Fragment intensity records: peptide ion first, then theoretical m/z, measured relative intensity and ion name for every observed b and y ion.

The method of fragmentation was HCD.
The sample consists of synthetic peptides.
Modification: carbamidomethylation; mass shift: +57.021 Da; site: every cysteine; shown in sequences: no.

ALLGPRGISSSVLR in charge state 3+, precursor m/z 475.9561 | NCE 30
(175.119 40) y1
(185.128 110) b2
(387.271 10) y3
(474.303 20) y4
(536.317 90) y10(2+)
(561.336 20) y5
(564.828 460) y11(2+)
(621.370 999) y12(2+)
(648.367 40) y6
(677.912 40) y13(2+)
(818.473 20) y8

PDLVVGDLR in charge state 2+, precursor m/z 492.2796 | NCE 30
(175.119 60) y1
(213.087 989) b2
(280.164 40) y5(2+)
(288.203 999) y2
(326.171 909) b3
(403.230 30) y3
(425.239 300) b4
(460.251 390) y4
(524.308 60) b5
(559.320 989) y5
(658.388 599) y6
(696.356 60) b7
(771.472 559) y7
(886.499 500) y8

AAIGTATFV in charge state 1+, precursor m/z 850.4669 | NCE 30
(256.166 615) b3
(265.155 941) y2
(313.187 365) b4
(366.202 269) y3
(414.235 999) b5
(485.272 557) b6
(586.320 538) b7
(733.388 307) b8

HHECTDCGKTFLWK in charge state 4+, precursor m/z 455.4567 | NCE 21
(275.125 333) b2
(282.603 333) b4(2+)
(390.640 666) b6(2+)
(520.273 999) y8(2+)
(577.787 666) y9(2+)
(628.311 999) y10(2+)
(694.392 333) y5
(743.814 666) b12(2+)

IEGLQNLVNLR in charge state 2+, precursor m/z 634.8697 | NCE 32
(175.119 140) y1
(243.134 589) b2
(288.203 90) y2
(300.155 719) b3
(402.246 440) y3
(413.239 70) b4
(428.754 50) y7(2+)
(485.296 20) y8(2+)
(501.314 569) y4
(541.298 30) b5
(578.328 30) y10(2+)
(614.398 290) y5
(655.341 40) b6
(728.441 769) y6
(768.425 30) b7
(856.500 839) y7
(969.584 110) y8
(1026.605 999) y9
(1155.648 190) y10

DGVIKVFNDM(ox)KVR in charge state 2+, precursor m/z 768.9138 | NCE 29
(173.056 30) b2
(175.119 110) y1
(272.124 999) b3
(274.187 40) y2
(385.208 270) b4
(402.282 30) y3
(463.232 20) y7(2+)
(512.766 20) y8(2+)
(513.303 60) b5
(549.318 140) y4
(576.813 440) y9(2+)
(612.372 360) b6
(633.355 420) y10(2+)
(664.345 60) y5
(682.890 40) y11(2+)
(711.400 450) y12(2+)
(759.440 70) b7
(778.388 160) y6
(873.483 20) b8
(925.456 589) y7
(988.510 80) b9
(1024.524 579) y8
(1152.619 300) y9
(1265.703 70) y10
(1362.709 20) b12

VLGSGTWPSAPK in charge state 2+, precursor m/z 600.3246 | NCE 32
(147.113 30) y1
(213.160 380) b2
(244.166 230) y2
(270.181 80) b3
(315.203 50) y3
(357.213 10) b4
(402.235 30) y4
(499.287 649) y5
(550.790 20) y11(2+)
(685.367 160) y6
(786.414 60) y7
(843.436 170) y8
(930.468 130) y9
(987.489 999) y10
(1100.573 90) y11

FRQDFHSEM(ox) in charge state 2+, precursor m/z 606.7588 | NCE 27
(166.053 413) y1
(295.096 138) y2
(304.177 34) b2
(382.128 344) y3
(416.198 310) b6(2+)
(459.714 448) b7(2+)
(519.187 207) y4
(524.236 999) b8(2+)
(547.262 551) b4
(666.255 207) y5
(694.331 276) b5
(831.390 620) b6
(918.422 172) b7
(1047.464 103) b8

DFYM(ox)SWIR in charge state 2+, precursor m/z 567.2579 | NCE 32
(175.119 300) y1
(263.103 420) b2
(288.203 160) y2
(354.679 30) y5(2+)
(426.166 160) b3
(436.210 270) y6(2+)
(474.282 200) y3
(509.744 30) y7(2+)
(561.314 999) y4
(573.201 30) b4
(708.350 779) y5
(871.413 809) y6

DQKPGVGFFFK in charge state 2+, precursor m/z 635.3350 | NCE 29
(147.113 70) y1
(244.093 290) b2
(294.181 80) y2
(372.188 40) b3
(441.250 50) y3
(449.745 40) y8(2+)
(469.241 10) b4
(513.792 230) y9(2+)
(577.821 110) y10(2+)
(588.318 20) y4
(625.330 20) b6
(645.340 70) y5
(744.408 20) y6
(801.429 60) y7
(829.420 10) b8
(898.482 999) y8
(976.489 30) b9
(1026.577 70) y9
(1123.557 10) b10

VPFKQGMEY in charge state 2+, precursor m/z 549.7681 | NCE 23
(182.081 90) y1
(197.128 60) b2
(311.124 20) y2
(344.197 10) b3
(451.707 30) y7(2+)
(459.231 120) b8(2+)
(500.234 999) y8(2+)
(600.350 10) b5
(627.244 10) y5
(755.339 40) y6
(788.412 50) b7
(902.408 160) y7
(917.455 90) b8
(999.460 110) y8

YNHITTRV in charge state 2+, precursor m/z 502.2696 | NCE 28
(118.086 70) y1
(278.114 100) b2
(363.716 999) y6(2+)
(375.235 60) y3
(415.172 360) b3
(420.738 230) y7(2+)
(443.730 90) b7(2+)
(476.283 629) y4
(528.257 70) b4
(589.367 539) y5
(726.426 420) y6
(840.469 40) y7

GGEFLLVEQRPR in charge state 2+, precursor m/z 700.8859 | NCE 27
(175.119 312) y1
(244.093 312) b3
(272.172 500) y2
(391.161 312) b4
(449.267 187) y7(2+)
(504.245 500) b5
(505.809 125) y8(2+)
(556.331 874) y4
(579.343 999) y9(2+)
(617.329 375) b6
(672.375 62) y11(2+)
(685.374 312) y5
(716.398 312) b7
(784.442 375) y6
(845.440 250) b8
(897.526 250) y7
(1010.611 62) y8
(1129.600 312) b10